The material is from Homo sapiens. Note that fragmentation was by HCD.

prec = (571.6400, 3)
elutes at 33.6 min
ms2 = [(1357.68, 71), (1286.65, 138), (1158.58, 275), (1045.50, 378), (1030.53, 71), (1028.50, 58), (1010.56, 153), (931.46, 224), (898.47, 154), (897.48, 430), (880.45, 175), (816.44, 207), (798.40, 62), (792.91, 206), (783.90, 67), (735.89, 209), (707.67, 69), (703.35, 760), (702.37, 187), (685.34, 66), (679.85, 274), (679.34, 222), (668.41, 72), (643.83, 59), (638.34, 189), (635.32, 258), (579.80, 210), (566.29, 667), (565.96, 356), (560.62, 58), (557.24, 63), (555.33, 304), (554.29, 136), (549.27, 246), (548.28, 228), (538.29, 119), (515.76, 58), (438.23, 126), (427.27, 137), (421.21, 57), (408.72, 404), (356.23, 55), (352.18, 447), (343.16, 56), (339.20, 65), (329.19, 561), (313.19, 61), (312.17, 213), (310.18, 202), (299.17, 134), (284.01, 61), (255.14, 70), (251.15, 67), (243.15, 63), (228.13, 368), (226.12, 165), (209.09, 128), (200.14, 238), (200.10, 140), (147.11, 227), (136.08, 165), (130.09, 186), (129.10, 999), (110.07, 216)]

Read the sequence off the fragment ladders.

Neutral precursor mass: 1711.898 Da, from m/z 571.6400 at charge 3+.

Reading from the C-terminal end, the y series starts at water plus a proton (19.018):
y1 147.11: +128.09 = K
y2 310.18: +163.07 = Y
y3 438.23: +128.05 = Q
y4 566.29: +128.06 = Q
y5 703.35: +137.06 = H
y6 816.44: +113.09 = L/I
y7 931.46: +115.02 = D
y8 1045.50: +114.04 = N
y9 1158.58: +113.08 = L/I
y10 1286.65: +128.07 = Q
y11 1357.68: +71.03 = A
Whole peptide (MH+) minus the last y ion: 355.23 = an unassigned stretch

For the b series, read from the N-terminus and start from a proton (1.007):
b2 243.15: +242.14 = maybe E + L/I, or K + N; order not shown
b3 356.23: +113.08 = L/I
b4 427.27: +71.04 = A
b5 555.33: +128.06 = Q
b6 668.41: +113.08 = L/I
b8 897.48: +229.07 = maybe D + N; order not shown
b9 1010.56: +113.08 = L/I

Reading, N- to C-terminus: [242.14]LAQLNDLHQQYK (unresolved stretches are given as masses). Leu and Ile weigh the same, so both are written L.

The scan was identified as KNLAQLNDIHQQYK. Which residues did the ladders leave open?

KN accounts for the 242.14 gap (calc. 242.138).
Peptide mass: 1711.901 Da (calculated).

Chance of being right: 99%
Labelled peaks: 110.07 -> imm. H; 129.10 -> y1-H2O; 130.09 -> y1-NH3; 136.08 -> imm. Y; 147.11 -> y1; 200.10 -> int(AQ); 200.14 -> int(NL-CO); 226.12 -> b2-NH3; 228.13 -> int(NL); 243.15 -> b2; 251.15 -> int(IH); 299.17 -> int(NLA); 310.18 -> y2; 313.19 -> int(LAQ); 339.20 -> b3-NH3; 343.16 -> int(LND); 352.18 -> y5++; 356.23 -> b3; 408.72 -> y6++; 421.21 -> y3-NH3; 427.27 -> b4; 438.23 -> y3; 538.29 -> b5-NH3; 548.28 -> y4-H2O; 549.27 -> y4-NH3; 555.33 -> b5; 557.24 -> int(HQQY); 565.96 -> p-NH3+++; 566.29 -> y4; 579.80 -> y9++; 635.32 -> y10-NH3++; 638.34 -> b11++; 643.83 -> y10++; 668.41 -> b6; 679.34 -> y11++; 679.85 -> y11++ isotope; 702.37 -> b12++; 703.35 -> y5; 735.89 -> y12++; 783.90 -> b13++; 792.91 -> y13++; 816.44 -> y6; 880.45 -> b8-NH3; 897.48 -> b8; 931.46 -> y7; 1010.56 -> b9; 1045.50 -> y8; 1158.58 -> y9; 1286.65 -> y10; 1357.68 -> y11